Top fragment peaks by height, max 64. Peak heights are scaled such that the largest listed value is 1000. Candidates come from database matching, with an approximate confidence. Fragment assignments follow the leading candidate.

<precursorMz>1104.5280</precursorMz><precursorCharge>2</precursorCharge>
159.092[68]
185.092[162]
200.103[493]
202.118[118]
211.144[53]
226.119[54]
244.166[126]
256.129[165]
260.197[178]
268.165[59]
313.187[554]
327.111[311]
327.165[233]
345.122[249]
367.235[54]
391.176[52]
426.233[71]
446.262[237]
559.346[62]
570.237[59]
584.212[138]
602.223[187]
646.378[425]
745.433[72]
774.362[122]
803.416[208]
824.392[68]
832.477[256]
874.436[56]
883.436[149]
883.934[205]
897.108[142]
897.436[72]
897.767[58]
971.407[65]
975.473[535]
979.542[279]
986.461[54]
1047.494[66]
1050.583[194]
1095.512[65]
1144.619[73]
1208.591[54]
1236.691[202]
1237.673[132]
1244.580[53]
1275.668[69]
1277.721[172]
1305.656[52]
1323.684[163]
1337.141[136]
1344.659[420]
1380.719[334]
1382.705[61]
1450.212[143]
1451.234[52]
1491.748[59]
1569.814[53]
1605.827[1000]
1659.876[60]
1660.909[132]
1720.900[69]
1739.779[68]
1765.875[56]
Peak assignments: 1605.827: y15 | 975.473: y18^2 | 646.378: y6 | 1380.719: y13 | 327.111: int. PSC[Carbamidomethyl]-18 | 979.542: y9 | 832.477: y8 | 345.122: int. PSC[Carbamidomethyl] | 446.262: y4 | 803.416: y15^2 | 883.934: y16^2+i | 1050.583: y10 | 602.223: b6 | 260.197: y2 | 1323.684: y12 | 185.092: int. PS | 883.436: y16^2 | 584.212: b6-18 | 159.092: Imm-W | 1095.512: precursor-17^2 | 559.346: y5 | 570.237: int. PSC[Carbamidomethyl]PQ | 1491.748: y14-17 | 1765.875: y16 | 874.436: y16-18^2 | 226.119: int. PQ
Suggested sequence: GAEPSC[Carbamidomethyl]PQGSWAFSVSLGELK picked at isotope +1 - very likely
Molecular formula: C97H147N25O32S | Explained intensity: 55% | Protein: TBC1 domain family member 17 (TBC1D17, Q9HA65) | Protein positions: 107-127 | Measured neutral mass: 2207.041 Da (M+1 peak) | Order not fixed by the main ion series: G1-E3, P4-S5, P7-Q8, S10-W11, S14-V15, G18-E19, L20-K21

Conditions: Species sampled: Homo sapiens. The sample: run type: fraction series; strain: MHCC97H; material: cells; health: hepatocellular carcinoma; method: Q Exactive, data-dependent LC-MS/MS; fraction: fraction 11. Fragmentation: HCD.